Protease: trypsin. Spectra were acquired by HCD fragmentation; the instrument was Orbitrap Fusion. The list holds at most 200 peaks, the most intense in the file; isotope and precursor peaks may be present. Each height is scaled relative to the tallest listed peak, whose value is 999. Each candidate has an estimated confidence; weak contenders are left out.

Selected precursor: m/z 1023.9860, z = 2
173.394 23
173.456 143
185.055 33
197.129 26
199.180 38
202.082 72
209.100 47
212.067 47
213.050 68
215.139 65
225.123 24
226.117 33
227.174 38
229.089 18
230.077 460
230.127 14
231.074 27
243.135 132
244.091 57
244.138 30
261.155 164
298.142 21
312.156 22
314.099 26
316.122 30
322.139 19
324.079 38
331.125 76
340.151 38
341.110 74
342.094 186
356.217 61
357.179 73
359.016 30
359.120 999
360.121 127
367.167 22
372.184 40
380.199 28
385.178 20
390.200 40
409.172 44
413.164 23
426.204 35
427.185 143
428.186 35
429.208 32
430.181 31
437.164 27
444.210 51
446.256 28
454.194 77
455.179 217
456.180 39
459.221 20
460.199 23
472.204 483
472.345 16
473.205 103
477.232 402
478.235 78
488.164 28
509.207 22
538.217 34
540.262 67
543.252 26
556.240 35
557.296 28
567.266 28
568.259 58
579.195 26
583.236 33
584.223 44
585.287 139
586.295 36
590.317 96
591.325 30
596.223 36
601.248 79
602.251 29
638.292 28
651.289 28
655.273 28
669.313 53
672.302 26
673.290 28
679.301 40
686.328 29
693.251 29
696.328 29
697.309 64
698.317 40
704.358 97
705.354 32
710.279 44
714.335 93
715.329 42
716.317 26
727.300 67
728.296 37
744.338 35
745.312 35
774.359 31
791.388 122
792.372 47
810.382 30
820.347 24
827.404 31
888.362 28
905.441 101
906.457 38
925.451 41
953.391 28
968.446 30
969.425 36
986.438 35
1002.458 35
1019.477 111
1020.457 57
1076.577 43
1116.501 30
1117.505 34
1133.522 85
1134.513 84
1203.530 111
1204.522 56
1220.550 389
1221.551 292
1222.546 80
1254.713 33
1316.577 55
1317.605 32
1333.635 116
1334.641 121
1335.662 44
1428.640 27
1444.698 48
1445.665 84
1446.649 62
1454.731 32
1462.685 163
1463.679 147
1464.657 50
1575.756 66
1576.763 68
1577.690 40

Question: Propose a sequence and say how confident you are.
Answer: DNELIEISNNNSNISENK
Match confidence: confident, 99%

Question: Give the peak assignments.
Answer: 359.12 (b3); 472.20 (b4); 230.08 (b2); 477.23 (y4); 1220.55 (y11); 1221.55 (y11 iso1); 455.18 (b4-NH3); 342.09 (b3-NH3); 261.16 (y2); 1462.69 (y13); 1463.68 (y13 iso1); 585.29 (b5); 243.14 (internal EL); 360.12 (b3 iso1); 791.39 (y7); 1334.64 (y12 iso1); 1333.64 (y12); 1203.53 (y11-NH3); 1019.48 (y9); 473.21 (b4 iso1); 905.44 (y8); 704.36 (y6); 590.32 (y5); 714.34 (b6); 1133.52 (y10); 1445.67 (y13-NH3); 1222.55 (y11 iso2); 478.24 (y4 iso1); 454.19 (b4-H2O); 331.13 (a3); 341.11 (b3-H2O); 357.18 (internal NEL); 202.08 (a2); 213.05 (b2-NH3); 1576.76 (y14 iso1); 1575.76 (y14); 215.14 (internal EL-CO); 697.31 (b6-NH3); 356.22 (internal ELI); 568.26 (b5-NH3); 244.09 (internal NE); 444.21 (a4); 212.07 (b2-H2O); 698.32 (b6-NH3 iso1); 372.18 (y3-H2O); 390.20 (y3); 456.18 (b4-NH3 iso1); 199.18 (internal LI-CO); 227.17 (internal LI); 586.30 (b5 iso1); 1002.46 (y9-NH3); 1117.51 (y10-NH3 iso1); 429.21 (internal ISNN); 774.36 (y7-NH3); 827.40 (b7); 591.33 (y5 iso1); 1116.50 (y10-NH3); 244.14 (internal EL iso1); 810.38 (b7-NH3); 696.33 (b6-H2O); 567.27 (y10^2); 557.30 (a5); 225.12 (internal EL-H2O); 460.20 (y4-NH3); 459.22 (y4-H2O)